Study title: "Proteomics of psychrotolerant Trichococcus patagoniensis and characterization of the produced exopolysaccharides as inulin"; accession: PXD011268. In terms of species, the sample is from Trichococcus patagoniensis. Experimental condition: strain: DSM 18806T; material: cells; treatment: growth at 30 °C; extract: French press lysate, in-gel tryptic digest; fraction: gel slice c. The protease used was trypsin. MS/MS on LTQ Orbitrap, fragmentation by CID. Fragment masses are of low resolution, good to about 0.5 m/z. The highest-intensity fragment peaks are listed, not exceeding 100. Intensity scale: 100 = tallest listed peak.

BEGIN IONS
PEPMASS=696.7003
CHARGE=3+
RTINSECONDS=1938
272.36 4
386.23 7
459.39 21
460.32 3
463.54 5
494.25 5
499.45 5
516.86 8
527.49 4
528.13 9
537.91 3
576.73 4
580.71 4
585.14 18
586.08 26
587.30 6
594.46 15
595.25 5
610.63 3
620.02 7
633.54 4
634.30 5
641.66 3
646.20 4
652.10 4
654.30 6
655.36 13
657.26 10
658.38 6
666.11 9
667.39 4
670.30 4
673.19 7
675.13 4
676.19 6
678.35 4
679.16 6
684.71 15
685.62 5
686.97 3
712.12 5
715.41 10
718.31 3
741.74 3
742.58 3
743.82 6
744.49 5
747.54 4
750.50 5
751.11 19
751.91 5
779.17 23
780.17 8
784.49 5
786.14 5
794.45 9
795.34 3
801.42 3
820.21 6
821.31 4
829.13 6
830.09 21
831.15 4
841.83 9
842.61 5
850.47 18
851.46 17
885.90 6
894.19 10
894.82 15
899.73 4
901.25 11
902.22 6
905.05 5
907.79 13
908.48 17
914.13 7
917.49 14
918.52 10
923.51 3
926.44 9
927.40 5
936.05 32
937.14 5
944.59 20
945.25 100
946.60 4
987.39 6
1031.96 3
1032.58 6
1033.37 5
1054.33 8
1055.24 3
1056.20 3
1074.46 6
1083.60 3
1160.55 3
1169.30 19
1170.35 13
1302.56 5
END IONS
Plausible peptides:
1. AKTEGDAIDLSHALAYTSPK, probability 90%
Mods: none
Chemical formula: C91H146N24O32
Theoretical neutral mass: 2087.0535 Da
Precursor mass error: +12.2 ppm
Bond coverage: 13 of 19
Protein: L-lactate dehydrogenase (ldh, A0A2T5IPC0)
Taxon: Trichococcus patagoniensis
Stretches of unproven order: A1-K2, A15-K20
Fragment annotation: b6-NH3 or y11-H2O 2+ 585.14, y11 2+ 594.46, b13 2+ 655.36, y6 666.11, b7 673.19, y14 2+ 743.82, y7 779.17, y7 M+1 780.17, b8 786.14, y15 2+ 801.42, y16 2+ 830.09, y8 850.47, y17 2+ 894.82, b9 901.25, b9 M+1 902.22, y18-H2O 2+ 936.05, y18 2+ 945.25, y9 987.39, y10 1074.46, y12 1302.56